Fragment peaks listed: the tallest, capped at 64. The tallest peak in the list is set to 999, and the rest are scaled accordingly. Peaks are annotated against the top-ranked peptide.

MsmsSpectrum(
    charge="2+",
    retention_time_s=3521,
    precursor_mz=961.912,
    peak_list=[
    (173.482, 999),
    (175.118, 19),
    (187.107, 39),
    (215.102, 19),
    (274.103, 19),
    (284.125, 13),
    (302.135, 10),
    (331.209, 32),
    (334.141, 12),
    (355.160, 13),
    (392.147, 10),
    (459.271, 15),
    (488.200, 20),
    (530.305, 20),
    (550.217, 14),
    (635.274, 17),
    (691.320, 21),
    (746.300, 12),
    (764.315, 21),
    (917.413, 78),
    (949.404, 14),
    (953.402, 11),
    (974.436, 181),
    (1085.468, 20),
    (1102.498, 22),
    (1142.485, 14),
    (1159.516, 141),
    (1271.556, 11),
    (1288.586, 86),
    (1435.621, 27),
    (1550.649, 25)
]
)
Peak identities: {"y1 +R": 175.118, "y3 +GV": 331.209, "y4 +Q": 459.271, "y5 +A": 530.305, "y6 +C(cm)": 691.320, "y8 +PE": 917.413, "y9 +G": 974.436, "y10 +Q": 1102.498, "y11 +G": 1159.516, "y13 +FE": 1435.621, "y14 +D": 1550.649, "b2 +DV": 215.102, "b3 +S": 302.135, "b5 +AD": 488.200, "b6 +F": 635.274, "b7 +E": 764.315, "b9 +GQ": 949.404, "y11-NH3": 1142.485, "b3-H2O": 284.125, "b4-H2O": 355.160, "b7-H2O": 746.300, "b11-H2O": 1085.468, "a2": 187.107, "precursor-NH3(2+)": 953.402, "int. SAD": 274.103, "int. ADF": 334.141, "int. DFE": 392.147}
Proposed sequence: DVSADFEGQGPEC(cm)AQGVR
Confidence in the match: 0.99
Molecular formula: C78H119N23O32S
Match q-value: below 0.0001

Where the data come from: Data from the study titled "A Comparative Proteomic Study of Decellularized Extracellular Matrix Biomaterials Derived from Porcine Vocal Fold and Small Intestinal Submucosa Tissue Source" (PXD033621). This one is from Sus scrofa. Recorded for this sample: material: vocal fold; treatment: native (not decellularized). The proteins were cleaved with trypsin. Acquired on Orbitrap Fusion.